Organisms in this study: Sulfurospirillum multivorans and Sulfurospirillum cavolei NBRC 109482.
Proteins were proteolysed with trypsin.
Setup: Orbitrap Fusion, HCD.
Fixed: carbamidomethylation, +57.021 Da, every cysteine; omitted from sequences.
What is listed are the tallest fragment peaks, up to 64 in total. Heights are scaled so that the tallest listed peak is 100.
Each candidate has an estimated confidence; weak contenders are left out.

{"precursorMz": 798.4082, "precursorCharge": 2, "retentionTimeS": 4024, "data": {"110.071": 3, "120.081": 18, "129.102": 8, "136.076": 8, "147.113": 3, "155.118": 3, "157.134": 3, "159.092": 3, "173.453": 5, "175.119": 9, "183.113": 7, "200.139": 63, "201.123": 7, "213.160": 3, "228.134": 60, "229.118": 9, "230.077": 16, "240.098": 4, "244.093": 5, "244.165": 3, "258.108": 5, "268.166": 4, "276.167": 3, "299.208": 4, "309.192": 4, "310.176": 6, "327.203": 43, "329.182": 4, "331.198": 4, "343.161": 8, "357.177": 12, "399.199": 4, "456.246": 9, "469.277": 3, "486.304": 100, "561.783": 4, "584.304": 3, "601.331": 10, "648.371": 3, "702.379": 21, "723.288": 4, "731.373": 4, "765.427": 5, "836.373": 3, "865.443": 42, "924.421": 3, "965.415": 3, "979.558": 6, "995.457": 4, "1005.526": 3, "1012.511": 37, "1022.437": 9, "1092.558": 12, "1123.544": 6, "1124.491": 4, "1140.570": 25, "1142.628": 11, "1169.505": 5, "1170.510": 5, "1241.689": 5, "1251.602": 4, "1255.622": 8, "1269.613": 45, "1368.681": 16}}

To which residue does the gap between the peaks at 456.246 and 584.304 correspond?
Difference 128.058, in line with glutamine (Q) (residue mass 128.059).

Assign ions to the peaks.
- 175.119: y1
- 276.167: y2
- 486.304: y4
- 601.331: y5
- 702.379: y6
- 865.443: y7
- 1012.511: y8
- 1140.570: y9
- 1269.613: y10
- 1368.681: y11
- 228.134: b2
- 327.203: b3
- 456.246: b4
- 584.304: b5
- 731.373: b6
- 469.277: y4-NH3
- 1123.544: y9-NH3
- 561.783: y9-H2O^2
- 1251.602: y10-H2O
- 309.192: b3-H2O
- 310.176: b3-NH3
- 200.139: a2
- 299.208: a3
- 201.123: int(VE-CO)
- 213.160: int(LV)
- 229.118: int(VE)
- 240.098: int(EQ-H2O)
- 258.108: int(EQ)
- 357.177: int(VEQ)
- 120.081: immonium F
- 136.076: immonium Y

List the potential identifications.
NLVEQFYTDPLTR
Probability: 0.99
Likely interfering peptide: RFDCGSIEGFVEATNYFHDK (3+, m/z 798.03): y1 147.113, y3 399.199, b6 723.288, b7 836.373, y7 924.421, b8 965.415, y8 995.457, b9 1022.437, b10 1169.505